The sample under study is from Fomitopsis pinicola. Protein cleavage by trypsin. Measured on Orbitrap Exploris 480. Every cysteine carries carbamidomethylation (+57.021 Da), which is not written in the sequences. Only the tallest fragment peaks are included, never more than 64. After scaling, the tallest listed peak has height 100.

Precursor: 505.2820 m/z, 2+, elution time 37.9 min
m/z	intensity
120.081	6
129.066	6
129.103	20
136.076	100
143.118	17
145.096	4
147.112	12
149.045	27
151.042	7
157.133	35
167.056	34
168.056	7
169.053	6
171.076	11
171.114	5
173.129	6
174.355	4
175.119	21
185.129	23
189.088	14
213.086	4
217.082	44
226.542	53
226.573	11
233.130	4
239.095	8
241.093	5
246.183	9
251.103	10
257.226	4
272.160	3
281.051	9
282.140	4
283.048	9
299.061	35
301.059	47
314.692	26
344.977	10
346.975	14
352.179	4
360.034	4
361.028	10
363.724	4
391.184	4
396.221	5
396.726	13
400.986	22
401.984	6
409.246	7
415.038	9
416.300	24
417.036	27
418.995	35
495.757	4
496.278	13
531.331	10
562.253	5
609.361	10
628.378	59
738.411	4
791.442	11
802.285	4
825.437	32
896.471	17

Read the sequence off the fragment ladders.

A precursor at m/z 505.2820 with charge 2+ means a neutral mass of 1008.549 Da.

y ladder as read from the C-terminus, with water plus a proton (19.018) as the base:
y1 147.112: +128.094 = K
y2 246.183: +99.071 = V
y3 409.246: +163.063 = Y
y4 496.278: +87.032 = S
y5 609.361: +113.083 = L/I
y6 738.411: +129.050 = E
y7 825.437: +87.026 = S
y8 896.471: +71.034 = A
Last y ion to MH+: 113.09 = L/I

b series (read from the N-terminus; start 1.007, a proton):
b2 185.129: +184.122 = a gap that fits A + L/I (order open)
b3 272.160: +87.031 = S

LASELSYVK matches; calculated mass 1008.549 Da. These steps cannot tell L from I.

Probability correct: 0.99
Ions assigned: 129.103 = y1-H2O, 136.076 = Y immonium, 147.112 = y1, 157.133 = a2, 185.129 = b2, 246.183 = y2, 272.160 = b3, 409.246 = y3, 496.278 = y4, 609.361 = y5, 738.411 = y6, 825.437 = y7, 896.471 = y8